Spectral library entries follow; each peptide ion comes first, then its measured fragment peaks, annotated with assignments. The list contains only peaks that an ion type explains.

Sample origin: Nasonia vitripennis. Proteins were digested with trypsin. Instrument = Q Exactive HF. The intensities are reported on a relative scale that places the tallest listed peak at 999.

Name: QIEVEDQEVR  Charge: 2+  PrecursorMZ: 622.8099
86.097	197	L/I immonium
101.071	108	a_1
102.055	287	E immonium
175.119	303	y_1
201.123	107	internal EV-CO
214.154	635	a_2
224.139	276	b_2-H2O
225.122	255	b_2-NH3
229.117	106	internal EV
242.150	183	b_2
274.187	308	y_2
343.196	78	a_3
353.182	178	b_3-H2O
354.165	306	b_3-NH3
371.191	98	b_3
403.229	118	y_3
452.251	35	b_4-H2O
453.233	84	b_4-NH3
514.261	41	y_4-NH3
531.288	375	y_4
581.292	39	b_5-H2O
613.801	894	precursor-H2O^2+
646.315	472	y_5
696.317	39	b_6-H2O
757.345	105	y_6-H2O
775.356	909	y_6
874.423	566	y_7
953.420	51	b_8-H2O
1003.468	999	y_8
Chance of being right: 99%